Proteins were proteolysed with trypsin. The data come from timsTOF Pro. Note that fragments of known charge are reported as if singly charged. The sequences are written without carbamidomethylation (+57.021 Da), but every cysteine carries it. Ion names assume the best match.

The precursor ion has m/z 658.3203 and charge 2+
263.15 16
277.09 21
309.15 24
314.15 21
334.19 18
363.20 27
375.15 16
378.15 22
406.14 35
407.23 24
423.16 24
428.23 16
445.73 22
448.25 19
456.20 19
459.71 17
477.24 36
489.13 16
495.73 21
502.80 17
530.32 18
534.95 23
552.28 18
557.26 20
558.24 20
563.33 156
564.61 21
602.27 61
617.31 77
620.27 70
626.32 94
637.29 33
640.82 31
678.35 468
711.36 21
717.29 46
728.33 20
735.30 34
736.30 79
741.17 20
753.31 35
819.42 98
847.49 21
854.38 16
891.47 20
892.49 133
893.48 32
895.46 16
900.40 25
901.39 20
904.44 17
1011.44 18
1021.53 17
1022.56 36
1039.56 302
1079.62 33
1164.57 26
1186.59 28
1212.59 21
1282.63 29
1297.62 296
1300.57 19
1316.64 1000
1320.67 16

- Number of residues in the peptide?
  9 amino acid residues.

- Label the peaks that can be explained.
  563.33 -> y4; 678.35 -> y5; 892.49 -> y6; 1039.56 -> y7; 1186.59 -> y8; 277.09 -> b2; 753.31 -> b5; 1021.53 -> y7-H2O; 406.14 -> b3-H2O; 620.27 -> b4-H2O; 735.30 -> b5-H2O; 626.32 -> precursor-CH4SO(2+)

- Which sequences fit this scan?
  EM[+15.9949]FK[+86.0368]DFQLR
Probability correct: 90%

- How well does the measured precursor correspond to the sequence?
  Calculated m/z: 658.3212; error: -1.3 ppm.